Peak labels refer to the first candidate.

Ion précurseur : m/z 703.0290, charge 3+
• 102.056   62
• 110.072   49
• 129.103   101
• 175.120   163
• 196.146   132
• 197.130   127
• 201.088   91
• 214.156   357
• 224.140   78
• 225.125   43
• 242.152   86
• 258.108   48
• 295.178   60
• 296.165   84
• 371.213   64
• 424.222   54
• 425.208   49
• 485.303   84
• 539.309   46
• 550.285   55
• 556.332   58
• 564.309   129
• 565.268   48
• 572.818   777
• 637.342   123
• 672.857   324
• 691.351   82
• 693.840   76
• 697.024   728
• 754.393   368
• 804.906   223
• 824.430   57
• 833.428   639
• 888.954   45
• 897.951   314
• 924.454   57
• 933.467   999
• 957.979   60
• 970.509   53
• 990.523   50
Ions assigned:
| m/z | ion |
|---|---|
| 933.47 | y17++ |
| 572.82 | y10++ |
| 697.02 | prec-H2O+++ |
| 833.43 | y15++ |
| 754.39 | y13++ |
| 214.16 | a2+ |
| 672.86 | y12++ |
| 897.95 | y16++ |
| 804.91 | y14++ |
| 175.12 | y1+ |
| 564.31 | y10-NH3++ |
| 637.34 | y11++ |
| 201.09 | AE internal |
| 242.15 | b2+ |
| 296.17 | b3-NH3+ |
| 224.14 | b2-H2O+ |
| 102.06 | immonium E |
| 295.18 | b3-H2O+ |
| 957.98 | b18-H2O++ |
| 824.43 | y15-H2O++ |
| 924.45 | y17-H2O++ |
| 424.22 | b4-H2O+ |
| 425.21 | b4-NH3+ |
| 258.11 | AEG internal |
| 888.95 | y16-H2O++ |
| 225.13 | b2-NH3+ |
Peptide call: QIAEGTYAEPPFGRESAKR (high)
Modifications: none
Monoisotopic mass: 2106.0494 Da
Explained intensity: 85%
Bond coverage: 9 of 18
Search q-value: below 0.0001
Protein match: Peptidase S54, rhomboid domain protein (DEACI_2549, A0A8S0W8K4)
Protein's organism: Acididesulfobacillus acetoxydans
Neutral mass: 2106.065 Da
Residues whose order the peaks leave open: Q1-I2, P10-K18

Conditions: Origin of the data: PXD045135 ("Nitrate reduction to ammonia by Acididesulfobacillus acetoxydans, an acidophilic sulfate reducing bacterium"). The origin of the sample is Acididesulfobacillus acetoxydans. Experimental condition: strain: DSM 29876; material: cells; medium: anoxic basal medium with glycerol and yeast extract; time: mid-exponential phase; treatment: sulfate as electron acceptor (20 mM sulfate). enzyme=trypsin. Instrument: Orbitrap Exploris 480, HCD.